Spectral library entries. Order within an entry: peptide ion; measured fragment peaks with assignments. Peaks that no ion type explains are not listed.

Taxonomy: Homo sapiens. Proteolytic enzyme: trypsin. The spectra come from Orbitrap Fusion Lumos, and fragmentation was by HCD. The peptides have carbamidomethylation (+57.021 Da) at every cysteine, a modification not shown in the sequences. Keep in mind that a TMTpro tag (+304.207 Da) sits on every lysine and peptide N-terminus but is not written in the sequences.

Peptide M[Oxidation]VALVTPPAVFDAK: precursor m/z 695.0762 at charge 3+
120.081 5 (Imm-F)
141.102 3 (internal-PA-CO)
169.097 9 (internal-PA)
171.113 4 (internal-VA)
195.113 6 (internal-PP)
201.123 3 (internal-VT)
266.150 28 (internal-PPA)
268.165 7 (internal-PAV)
305.214 4 (tag ion)
365.218 24 (internal-PPAV)
367.197 5 (internal-TPPA)
451.321 27 (y1)
452.250 15 (b1)
487.320 4 (b2-CH4SO)
512.287 4 (internal-PPAVF)
522.358 42 (y2)
526.309 11 (y7²⁺)
530.260 3 (internal-PAVFD)
551.319 20 (b2)
558.357 12 (b3-CH4SO)
574.836 100 (y8²⁺)
622.356 42 (b3)
627.313 13 (internal-PPAVFD)
637.384 38 (y3)
671.441 17 (b4-CH4SO)
707.444 3 (a4)
735.440 55 (b4)
770.509 18 (b5-CH4SO)
784.453 50 (y4)
806.513 5 (a5)
834.508 44 (b5)
871.557 20 (b6-CH4SO)
883.521 15 (y5)
907.559 3 (a6)
917.545 17 (b6-H2O)
935.555 56 (b6)
954.557 8 (y6)
1051.610 25 (y7)
1148.662 24 (y8)
Confidence in the match: confident

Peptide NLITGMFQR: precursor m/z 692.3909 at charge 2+
120.081 62 (Imm-F)
175.119 100 (y1)
286.150 31 (y2-NH3)
305.214 40 (tag ion)
419.257 74 (b1)
433.219 25 (y3-NH3)
504.346 19 (a2)
532.341 60 (b2)
638.307 28 (y5)
645.426 62 (b3)
683.383 22 (p-H2O²⁺)
683.878 36 (p-NH3²⁺)
739.354 51 (y6)
746.472 30 (b4)
803.494 66 (b5)
852.439 51 (y7)
906.538 22 (a6)
934.534 86 (b6)
965.523 53 (y8)
1081.603 34 (b7)
Confidence in the match: confident

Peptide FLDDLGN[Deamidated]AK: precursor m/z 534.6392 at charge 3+
120.081 2 (Imm-F)
145.061 1 (internal-GN[Deamidated]-CO)
173.056 2 (internal-GN[Deamidated])
201.123 5 (internal-LD-CO)
229.118 3 (internal-LD)
231.061 4 (internal-DD)
261.682 3 (y2²⁺)
286.139 3 (internal-DLG)
305.214 6 (tag ion)
344.145 3 (internal-LDD)
424.288 2 (a1)
451.320 49 (y1)
452.283 24 (b1)
522.357 29 (y2)
537.372 1 (a2)
565.367 14 (b2)
619.375 1 (y3-H2O)
620.358 3 (y3-NH3)
637.384 12 (y3)
676.395 5 (y4-H2O)
680.394 15 (b3)
694.406 23 (y4)
777.410 2 (b4-H2O)
795.421 100 (b4)
908.505 5 (b5)
965.526 2 (b6)
1080.554 3 (b7)
Confidence in the match: confident

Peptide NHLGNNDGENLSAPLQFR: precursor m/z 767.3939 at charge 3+
110.071 14 (Imm-H)
175.119 13 (y1)
278.662 38 (b2²⁺)
322.187 7 (y2)
330.695 6 (y5²⁺)
335.204 9 (b3²⁺)
339.202 13 (internal-PLQ)
363.715 13 (b4²⁺)
419.258 36 (b1)
420.736 15 (b5²⁺)
450.246 8 (y3)
477.758 19 (b6²⁺)
526.759 9 (b7-NH3²⁺)
528.322 19 (a2)
535.271 32 (b7²⁺)
555.269 10 (b8-NH3²⁺)
556.317 75 (b2)
563.330 6 (y4)
563.782 22 (b8²⁺)
619.791 14 (b9-NH3²⁺)
628.303 27 (b9²⁺)
641.406 7 (a3)
643.356 14 (y5-NH3)
660.382 69 (y5)
669.401 25 (b3)
676.319 6 (b10-H2O²⁺)
676.813 18 (b10-NH3²⁺)
685.325 32 (b10²⁺)
726.422 8 (b4)
731.420 39 (y6)
741.867 7 (b11²⁺)
776.376 6 (b12-H2O²⁺)
776.876 7 (b12-NH3²⁺)
818.451 100 (y7)
840.464 6 (b5)
931.535 34 (y8)
1028.555 4 (y9-NH3)
1029.554 5 (y9-NH3 13C)
1045.578 39 (y9)
1174.619 9 (y10)
1214.621 6 (y11-NH3)
1231.642 30 (y11)
1346.669 12 (y12)
1614.756 6 (y15-NH3)
1631.775 13 (y15)
1632.777 15 (y15 13C)
Confidence in the match: confident

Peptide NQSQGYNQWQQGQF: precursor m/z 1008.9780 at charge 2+
136.076 13 (Imm-Y)
159.092 40 (Imm-W)
166.086 8 (y1)
186.087 29 (internal-QG)
243.109 12 (internal-NQ)
257.124 12 (internal-QQ)
276.134 23 (y2-H2O)
277.118 32 (y2-NH3)
294.145 10 (y2)
314.146 29 (internal-QQG)
315.145 18 (internal-QW)
334.139 12 (y3-NH3)
419.258 25 (b1)
442.204 7 (internal-QQGQ)
443.204 15 (internal-QWQ)
461.214 22 (y4-H2O)
479.225 15 (y4)
547.316 39 (b2)
634.348 36 (b3)
734.412 10 (a4)
744.396 11 (b4-H2O)
762.407 62 (b4)
819.428 44 (b5)
954.495 29 (a6)
982.492 66 (b6)
1079.507 10 (b7-NH3)
1096.534 67 (b7)
1196.599 17 (a8)
1207.566 18 (b8-NH3)
1224.593 100 (b8)
1382.677 21 (a9)
1393.648 10 (b9-NH3)
1410.673 36 (b9)
1521.702 10 (b10-NH3)
1538.731 23 (b10)
Confidence in the match: confident

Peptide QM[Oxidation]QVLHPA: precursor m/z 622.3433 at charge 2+
110.071 100 (Imm-H)
187.108 83 (y2)
223.155 12 (internal-LH-CO)
235.119 10 (internal-HP)
251.150 7 (internal-LH)
276.102 3 (internal-M[Oxidation]Q)
306.156 18 (y3-H2O)
324.167 19 (y3)
405.278 4 (a1)
433.274 21 (b1)
516.310 5 (b2-CH4SO)
529.293 11 (b6²⁺)
580.309 14 (b2)
590.344 22 (p-CH4SO²⁺)
644.369 23 (b3-CH4SO)
680.374 5 (a3)
708.367 43 (b3)
743.438 52 (b4-CH4SO)
779.441 9 (a4)
807.436 64 (b4)
856.521 82 (b5-CH4SO)
892.525 8 (a5)
920.519 82 (b5)
993.579 12 (b6-CH4SO)
1029.582 6 (a6)
1057.578 7 (b6)
Confidence in the match: confident